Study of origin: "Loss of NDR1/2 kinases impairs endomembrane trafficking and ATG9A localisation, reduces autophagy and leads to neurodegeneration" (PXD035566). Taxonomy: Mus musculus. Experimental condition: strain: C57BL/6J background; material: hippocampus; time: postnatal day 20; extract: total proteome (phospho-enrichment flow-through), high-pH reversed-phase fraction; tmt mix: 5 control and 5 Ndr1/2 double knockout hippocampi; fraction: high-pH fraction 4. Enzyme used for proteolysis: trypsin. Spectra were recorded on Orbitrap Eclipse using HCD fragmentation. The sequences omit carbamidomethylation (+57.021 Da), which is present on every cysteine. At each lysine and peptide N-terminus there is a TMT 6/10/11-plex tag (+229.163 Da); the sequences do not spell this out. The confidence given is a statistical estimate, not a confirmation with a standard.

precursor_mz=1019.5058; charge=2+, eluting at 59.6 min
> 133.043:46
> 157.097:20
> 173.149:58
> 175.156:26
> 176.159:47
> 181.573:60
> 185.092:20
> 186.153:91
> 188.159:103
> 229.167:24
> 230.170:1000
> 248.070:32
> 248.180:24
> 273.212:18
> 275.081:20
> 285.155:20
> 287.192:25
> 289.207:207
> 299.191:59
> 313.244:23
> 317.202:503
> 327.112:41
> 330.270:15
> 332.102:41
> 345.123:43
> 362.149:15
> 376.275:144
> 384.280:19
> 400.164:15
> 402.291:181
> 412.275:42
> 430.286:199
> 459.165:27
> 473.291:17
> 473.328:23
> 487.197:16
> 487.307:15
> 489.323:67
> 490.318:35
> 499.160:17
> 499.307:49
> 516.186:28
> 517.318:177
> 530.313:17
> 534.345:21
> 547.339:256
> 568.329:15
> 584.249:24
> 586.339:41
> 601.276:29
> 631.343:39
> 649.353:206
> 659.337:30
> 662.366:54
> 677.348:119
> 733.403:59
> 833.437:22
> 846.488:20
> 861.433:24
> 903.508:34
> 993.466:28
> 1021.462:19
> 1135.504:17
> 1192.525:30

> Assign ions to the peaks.
376.275 [y1]; 490.318 [y2]; 547.339 [y3]; 662.366 [y4]; 733.403 [y5]; 846.488 [y6]; 903.508 [y7]; 317.202 [b1]; 430.286 [b2]; 517.318 [b3]; 677.348 [b4]; 861.433 [b6]; 1021.462 [b7]; 1135.504 [b8]; 1192.525 [b9]; 473.291 [y2-NH3]; 530.313 [y3-NH3]; 412.275 [b2-H2O]; 499.307 [b3-H2O]; 659.337 [b4-H2O]; 289.207 [a1]; 402.291 [a2]; 489.323 [a3]; 649.353 [a4]; 833.437 [a6]; 993.466 [a7]; 157.097 [internal PS-CO]; 185.092 [internal PS]; 248.070 [internal SC]; 275.081 [internal CN]; 285.155 [internal NGL]; 327.112 [internal SCP-H2O]; 332.102 [internal CNG]; 345.123 [internal SCP]; 459.165 [internal PSCN]; 516.186 [internal PSCNG]; 133.043 [Imm-C(cam)]; 230.170 [tag ion]

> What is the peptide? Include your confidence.
  SISCPSCNGLADGNK (very high, 99%)

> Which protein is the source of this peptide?
Teneurin-4 (Tenm4, Q3UHK6), residues 1216 to 1230.

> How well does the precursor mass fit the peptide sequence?
Error in ppm: -2.7 (calculated m/z 1019.5085).